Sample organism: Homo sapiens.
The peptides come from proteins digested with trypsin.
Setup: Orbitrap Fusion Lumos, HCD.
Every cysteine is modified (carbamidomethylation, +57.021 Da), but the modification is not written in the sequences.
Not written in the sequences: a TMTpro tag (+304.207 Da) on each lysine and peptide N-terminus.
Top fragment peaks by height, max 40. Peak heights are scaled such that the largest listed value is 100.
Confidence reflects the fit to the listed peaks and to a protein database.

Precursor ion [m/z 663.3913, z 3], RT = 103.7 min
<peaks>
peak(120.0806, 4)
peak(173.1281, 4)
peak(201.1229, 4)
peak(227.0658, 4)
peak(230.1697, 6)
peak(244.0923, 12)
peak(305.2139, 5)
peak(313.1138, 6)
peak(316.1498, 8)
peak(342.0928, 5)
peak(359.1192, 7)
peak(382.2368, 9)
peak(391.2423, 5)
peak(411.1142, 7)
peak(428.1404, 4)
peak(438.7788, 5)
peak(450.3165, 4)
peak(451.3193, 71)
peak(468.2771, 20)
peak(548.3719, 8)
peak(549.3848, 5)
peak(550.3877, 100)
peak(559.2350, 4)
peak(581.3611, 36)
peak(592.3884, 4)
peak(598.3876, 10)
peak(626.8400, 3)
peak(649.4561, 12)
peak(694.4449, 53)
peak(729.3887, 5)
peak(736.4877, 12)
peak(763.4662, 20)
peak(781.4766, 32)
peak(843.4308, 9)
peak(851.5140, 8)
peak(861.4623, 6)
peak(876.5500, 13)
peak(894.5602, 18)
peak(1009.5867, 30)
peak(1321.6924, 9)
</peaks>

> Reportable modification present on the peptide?
Nope.

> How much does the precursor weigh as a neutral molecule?
(m/z − 1.00728) × 3 = 1987.152 Da.

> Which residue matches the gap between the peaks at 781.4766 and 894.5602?
The observed gap, 113.0836, agrees with the residue mass of leucine or isoleucine (L/I), 113.0841.

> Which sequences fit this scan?
YIISLDQDSVVK (0.99)

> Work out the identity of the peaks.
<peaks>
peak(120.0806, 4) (unknown)
peak(173.1281, 4) (int. IS-CO)
peak(201.1229, 4) (int. IS)
peak(227.0658, 4) (unknown)
peak(230.1697, 6) (unknown)
peak(244.0923, 12) (int. DQ)
peak(305.2139, 5) (cleaved tag)
peak(313.1138, 6) (unknown)
peak(316.1498, 8) (int. SLD)
peak(342.0928, 5) (unknown)
peak(359.1192, 7) (int. DQD)
peak(382.2368, 9) (unknown)
peak(391.2423, 5) (unknown)
peak(411.1142, 7) (unknown)
peak(428.1404, 4) (unknown)
peak(438.7788, 5) (unknown)
peak(450.3165, 4) (unknown)
peak(451.3193, 71) (y1)
peak(468.2771, 20) (b1)
peak(548.3719, 8) (unknown)
peak(549.3848, 5) (unknown)
peak(550.3877, 100) (y2)
peak(559.2350, 4) (unknown)
peak(581.3611, 36) (b2)
peak(592.3884, 4) (unknown)
peak(598.3876, 10) (unknown)
peak(626.8400, 3) (unknown)
peak(649.4561, 12) (y3)
peak(694.4449, 53) (b3)
peak(729.3887, 5) (unknown)
peak(736.4877, 12) (y4)
peak(763.4662, 20) (b4-H2O)
peak(781.4766, 32) (b4)
peak(843.4308, 9) (unknown)
peak(851.5140, 8) (y5)
peak(861.4623, 6) (unknown)
peak(876.5500, 13) (b5-H2O)
peak(894.5602, 18) (b5)
peak(1009.5867, 30) (b6)
peak(1321.6924, 9) (b9-H2O)
</peaks>

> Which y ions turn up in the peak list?
y1, y2, y3, y4 and y5.

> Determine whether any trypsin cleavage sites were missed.
It has none.

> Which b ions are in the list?
b1, b2, b3, b4, b5 and b6.

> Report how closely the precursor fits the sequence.
The calculated m/z is 663.3902, so the error is +1.7 ppm.